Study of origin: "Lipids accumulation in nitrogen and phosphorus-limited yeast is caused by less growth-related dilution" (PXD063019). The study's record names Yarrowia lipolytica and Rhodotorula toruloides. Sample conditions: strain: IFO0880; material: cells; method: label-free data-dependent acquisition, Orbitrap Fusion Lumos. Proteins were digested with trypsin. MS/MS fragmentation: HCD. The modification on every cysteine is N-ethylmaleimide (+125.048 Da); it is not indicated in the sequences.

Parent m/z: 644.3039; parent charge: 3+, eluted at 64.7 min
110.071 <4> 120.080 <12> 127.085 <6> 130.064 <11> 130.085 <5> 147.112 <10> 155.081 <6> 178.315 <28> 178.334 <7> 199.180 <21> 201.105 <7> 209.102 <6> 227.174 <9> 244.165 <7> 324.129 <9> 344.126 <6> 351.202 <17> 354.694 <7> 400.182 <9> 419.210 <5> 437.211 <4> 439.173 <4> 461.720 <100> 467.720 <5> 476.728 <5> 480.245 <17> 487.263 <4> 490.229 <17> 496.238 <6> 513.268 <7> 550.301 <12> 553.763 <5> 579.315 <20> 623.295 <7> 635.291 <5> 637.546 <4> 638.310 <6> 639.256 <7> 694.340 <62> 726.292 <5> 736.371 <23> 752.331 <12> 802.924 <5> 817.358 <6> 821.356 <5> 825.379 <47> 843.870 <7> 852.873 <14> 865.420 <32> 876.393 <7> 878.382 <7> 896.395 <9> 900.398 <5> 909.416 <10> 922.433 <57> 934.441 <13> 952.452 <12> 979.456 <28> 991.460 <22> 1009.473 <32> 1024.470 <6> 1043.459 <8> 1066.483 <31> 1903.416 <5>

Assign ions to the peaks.
147.112 -> y1 | 351.202 -> y3 | 480.245 -> y4 | 579.315 -> y5 | 694.340 -> y6 | 825.379 -> y7 | 922.433 -> y8 | 461.720 -> y8++ | 979.456 -> y9 | 490.229 -> y9++ | 1066.483 -> y10 | 817.358 -> y14++ | 852.873 -> y15++ | 909.416 -> y16++ | 227.174 -> b2 | 550.301 -> b5 | 736.371 -> b6 | 865.420 -> b7 | 952.452 -> b8 | 476.728 -> b8++ | 1009.473 -> b9 | 553.763 -> b10++ | 130.085 -> y1-NH3 | 843.870 -> y15-H2O++ | 900.398 -> y16-H2O++ | 934.441 -> b8-H2O | 467.720 -> b8-H2O++ | 991.460 -> b9-H2O | 496.238 -> b9-H2O++ | 199.180 -> a2 | 638.310 -> parent-H2O+++ | 127.085 -> GP-CO internal | 155.081 -> GP internal | 209.102 -> AH internal | 324.129 -> AHD internal | 344.126 -> PMD internal | 437.211 -> LAHD internal | 439.173 -> HDW internal | 110.071 -> H immonium | 120.080 -> F immonium

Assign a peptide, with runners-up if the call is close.
ILAHDWESGPMDVEGFK
P(correct): 99%

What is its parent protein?
Proteophosphoglycan 5 (FGENESH: predicted gene_13.53, A0A0K3CNU8, Rhodotorula toruloides), residues 249 to 265.

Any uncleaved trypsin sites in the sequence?
Missed sites: 0.

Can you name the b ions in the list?
b2, b5, b6, b7, b8, b9 and b10.

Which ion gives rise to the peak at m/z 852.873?
The ion y15++ gives the peak at m/z 852.873; it corresponds to the last 15 residues (AHDWESGPMDVEGFK), charge 2+.